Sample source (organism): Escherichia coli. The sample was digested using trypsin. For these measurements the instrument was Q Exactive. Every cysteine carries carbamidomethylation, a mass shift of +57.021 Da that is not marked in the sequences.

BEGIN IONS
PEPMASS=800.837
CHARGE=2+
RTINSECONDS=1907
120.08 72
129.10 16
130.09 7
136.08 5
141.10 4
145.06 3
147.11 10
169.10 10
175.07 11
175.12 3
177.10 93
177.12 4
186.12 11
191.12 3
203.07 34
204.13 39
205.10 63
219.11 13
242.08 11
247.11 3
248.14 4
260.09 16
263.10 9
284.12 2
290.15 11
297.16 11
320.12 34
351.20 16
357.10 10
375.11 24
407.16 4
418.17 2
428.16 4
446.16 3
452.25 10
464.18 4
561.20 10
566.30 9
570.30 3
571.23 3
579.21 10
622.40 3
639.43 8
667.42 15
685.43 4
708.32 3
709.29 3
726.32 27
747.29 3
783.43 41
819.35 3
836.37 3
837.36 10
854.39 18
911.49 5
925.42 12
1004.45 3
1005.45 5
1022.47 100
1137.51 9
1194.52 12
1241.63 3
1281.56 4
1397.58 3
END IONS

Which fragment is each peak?
1022.47 → y9
177.10 → a2
120.08 → imm(F)
205.10 → b2
204.13 → y2
203.07 → int DS
320.12 → b3
726.32 → y6
375.11 → int DSGD
854.39 → y7
260.09 → int DSG
129.10 → y1-H2O
351.20 → y3
1194.52 → y11
925.42 → y8
186.12 → y2-H2O
242.08 → int DSG-H2O
175.07 → int DS-CO
297.16 → int PAQ
837.36 → y7-NH3
561.20 → b6-H2O
147.11 → y1
579.21 → b6
169.10 → int PA
452.25 → y4
566.30 → y5
1137.51 → y10
263.10 → int FD
130.09 → y1-NH3
1005.45 → y9-NH3
141.10 → int PA-CO
1281.56 → y12
407.16 → b4
464.18 → b5
1004.45 → y9-H2O
446.16 → b5-H2O
836.37 → y7-H2O
708.32 → y6-H2O
145.06 → int SG
709.29 → y6-NH3
747.29 → b8
571.23 → int PAQCN
284.12 → int DPA

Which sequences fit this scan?
GFDSGDPAQCNTFGK
Confidence in the match: 99%

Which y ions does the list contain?
y1, y2, y3, y4, y5, y6, y7, y8, y9, y10, y11 and y12.

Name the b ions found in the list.
b2, b3, b4, b5, b6 and b8.

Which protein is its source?
Uncharacterized protein YpfJ (ypfJ, P64431), residues 271 to 285.